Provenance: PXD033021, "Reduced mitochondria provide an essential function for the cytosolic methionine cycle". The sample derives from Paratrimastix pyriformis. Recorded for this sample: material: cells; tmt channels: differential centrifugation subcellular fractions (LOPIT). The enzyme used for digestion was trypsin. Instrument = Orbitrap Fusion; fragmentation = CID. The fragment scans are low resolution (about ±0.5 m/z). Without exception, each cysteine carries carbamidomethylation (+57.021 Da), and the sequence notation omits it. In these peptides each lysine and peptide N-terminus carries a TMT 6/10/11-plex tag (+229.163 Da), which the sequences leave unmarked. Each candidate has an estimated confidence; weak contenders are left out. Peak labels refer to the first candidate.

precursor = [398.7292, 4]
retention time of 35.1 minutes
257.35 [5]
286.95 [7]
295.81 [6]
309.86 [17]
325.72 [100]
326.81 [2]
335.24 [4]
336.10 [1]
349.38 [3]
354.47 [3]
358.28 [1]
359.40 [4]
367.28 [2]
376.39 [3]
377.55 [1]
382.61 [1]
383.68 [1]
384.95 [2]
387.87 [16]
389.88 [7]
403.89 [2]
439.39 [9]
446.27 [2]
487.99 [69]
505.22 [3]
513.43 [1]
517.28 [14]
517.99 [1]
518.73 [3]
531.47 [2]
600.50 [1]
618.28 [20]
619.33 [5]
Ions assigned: y1 +K at 376.39 | y5^2 at 403.89 | y6^2 +A at 439.39 | y7^2 +P at 487.99 | b3 +SEA at 517.28 | b4 +T at 618.28 | b4^2 at 309.86 | y7^3 or y3^2 at 325.72 | b4 M+1 at 619.33
Sequence: SEATPAVGHHK 99%
Mods: only the fixed ones; Molecular formula: C64[13C]8H116N18[15N]2O20; Theoretical neutral mass: 1590.8884 Da; Mass error: -0.4 ppm; Explained intensity: 75%; Bonds covered: 5 of 10; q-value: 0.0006; Source protein: Response regulator (PAPYR_5557, A0ABQ8UH70); Residues: 2697-2707; Measured neutral mass: 1590.888 Da